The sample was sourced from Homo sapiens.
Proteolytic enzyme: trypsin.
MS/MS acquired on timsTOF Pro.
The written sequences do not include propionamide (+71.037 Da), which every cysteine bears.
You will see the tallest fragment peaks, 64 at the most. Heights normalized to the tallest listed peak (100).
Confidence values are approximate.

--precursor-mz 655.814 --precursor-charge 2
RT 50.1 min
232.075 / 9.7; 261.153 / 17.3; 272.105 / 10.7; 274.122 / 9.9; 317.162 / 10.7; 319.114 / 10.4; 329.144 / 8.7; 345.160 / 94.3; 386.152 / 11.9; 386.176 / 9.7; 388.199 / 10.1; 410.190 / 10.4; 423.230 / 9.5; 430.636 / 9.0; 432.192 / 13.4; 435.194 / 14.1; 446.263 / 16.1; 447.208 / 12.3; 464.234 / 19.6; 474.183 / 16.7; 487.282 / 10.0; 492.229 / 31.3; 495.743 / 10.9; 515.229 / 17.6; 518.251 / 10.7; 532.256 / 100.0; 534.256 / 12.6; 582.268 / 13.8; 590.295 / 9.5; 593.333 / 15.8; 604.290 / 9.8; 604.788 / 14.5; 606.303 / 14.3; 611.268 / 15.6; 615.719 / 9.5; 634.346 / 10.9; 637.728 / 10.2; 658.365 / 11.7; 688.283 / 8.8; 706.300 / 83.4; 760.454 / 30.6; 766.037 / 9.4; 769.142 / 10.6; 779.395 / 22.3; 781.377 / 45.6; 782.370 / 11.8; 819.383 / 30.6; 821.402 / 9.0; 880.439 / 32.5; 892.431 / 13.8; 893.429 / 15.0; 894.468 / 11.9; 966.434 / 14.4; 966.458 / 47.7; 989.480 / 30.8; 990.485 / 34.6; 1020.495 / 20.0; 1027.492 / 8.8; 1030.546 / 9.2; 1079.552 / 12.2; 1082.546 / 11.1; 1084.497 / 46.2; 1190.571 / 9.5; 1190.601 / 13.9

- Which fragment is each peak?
  b2 232.075; y2 261.153; a3 317.162; b3 345.160; int(PCN) 386.152; y6++ 410.190; y3 435.194; a4 464.234; b4 492.229; y4-NH3 515.229; y4 532.256; y5 706.300; y6 819.383; y7 966.458; y8 1079.552

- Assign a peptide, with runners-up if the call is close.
  CGLFICPCNK
Assignment confidence: 99%
Close rivals: none found

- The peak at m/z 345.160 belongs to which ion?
  The signal at m/z 345.160 is annotated b3: the first 3 residues (CGL), charge 1+.

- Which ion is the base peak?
  What appears at m/z 532.256 is y4, namely the last 4 residues (PCNK), charge 1+.

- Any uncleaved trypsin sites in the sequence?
  Missed sites: 0.

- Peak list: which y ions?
  y2, y3, y4, y5, y6, y7 and y8.